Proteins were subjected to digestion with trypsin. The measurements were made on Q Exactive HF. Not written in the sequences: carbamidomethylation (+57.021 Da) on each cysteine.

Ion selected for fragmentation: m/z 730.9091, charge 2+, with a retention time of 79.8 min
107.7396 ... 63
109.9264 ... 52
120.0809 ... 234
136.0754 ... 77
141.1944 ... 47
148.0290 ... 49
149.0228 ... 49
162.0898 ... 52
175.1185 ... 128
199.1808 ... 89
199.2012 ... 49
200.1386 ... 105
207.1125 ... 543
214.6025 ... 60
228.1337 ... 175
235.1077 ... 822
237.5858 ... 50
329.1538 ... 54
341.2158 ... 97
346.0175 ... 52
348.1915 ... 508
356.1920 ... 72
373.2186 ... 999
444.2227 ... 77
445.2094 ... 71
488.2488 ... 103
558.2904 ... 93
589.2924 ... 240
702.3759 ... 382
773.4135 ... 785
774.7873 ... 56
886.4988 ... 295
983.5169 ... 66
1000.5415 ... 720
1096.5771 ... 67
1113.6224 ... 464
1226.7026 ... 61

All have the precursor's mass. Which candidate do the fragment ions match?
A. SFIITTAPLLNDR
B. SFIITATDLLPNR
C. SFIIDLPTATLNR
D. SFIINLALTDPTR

(D)

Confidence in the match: 0.99
Assignments:
120.0809 → immonium F
175.1185 → y1
200.1386 → IN-CO internal
207.1125 → a2
228.1337 → IN internal
235.1077 → b2
341.2158 → IIN internal
348.1915 → b3
356.1920 → y3-NH3
373.2186 → y3
488.2488 → y4
558.2904 → b5-NH3
589.2924 → y5
702.3759 → y6
773.4135 → y7
886.4988 → y8
983.5169 → y9-NH3
1000.5415 → y9
1113.6224 → y10
1226.7026 → y11